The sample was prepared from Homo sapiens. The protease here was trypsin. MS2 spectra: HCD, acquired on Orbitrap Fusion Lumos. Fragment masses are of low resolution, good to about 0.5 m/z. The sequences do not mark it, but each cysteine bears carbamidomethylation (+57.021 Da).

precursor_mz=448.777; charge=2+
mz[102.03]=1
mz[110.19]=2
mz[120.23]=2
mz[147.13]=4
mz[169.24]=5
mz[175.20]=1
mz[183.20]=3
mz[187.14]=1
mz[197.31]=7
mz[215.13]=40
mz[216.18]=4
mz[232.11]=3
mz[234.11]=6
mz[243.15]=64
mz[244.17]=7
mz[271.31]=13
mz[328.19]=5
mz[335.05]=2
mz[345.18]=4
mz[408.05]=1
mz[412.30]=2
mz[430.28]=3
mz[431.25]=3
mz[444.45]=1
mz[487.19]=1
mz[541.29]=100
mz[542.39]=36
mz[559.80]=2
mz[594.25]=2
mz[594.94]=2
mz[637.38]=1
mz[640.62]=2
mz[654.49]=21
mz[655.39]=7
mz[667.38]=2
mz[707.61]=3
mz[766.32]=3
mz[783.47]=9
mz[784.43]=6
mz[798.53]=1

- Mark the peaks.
  y1 at 147.13, a2 at 215.13, b2 at 243.15, y5^2 at 271.31, a3 at 328.19, y5 at 541.29, y5 iso1 at 542.39, y6 at 654.49, y6 iso1 at 655.39, y7 at 783.47

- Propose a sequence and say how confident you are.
  IELPPSLK 95%

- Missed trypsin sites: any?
  The peptide contains none.

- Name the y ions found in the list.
  y1, y5, y6 and y7.

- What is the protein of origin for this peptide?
  Androglobin (ADGB, Q8N7X0), residues 89 to 96.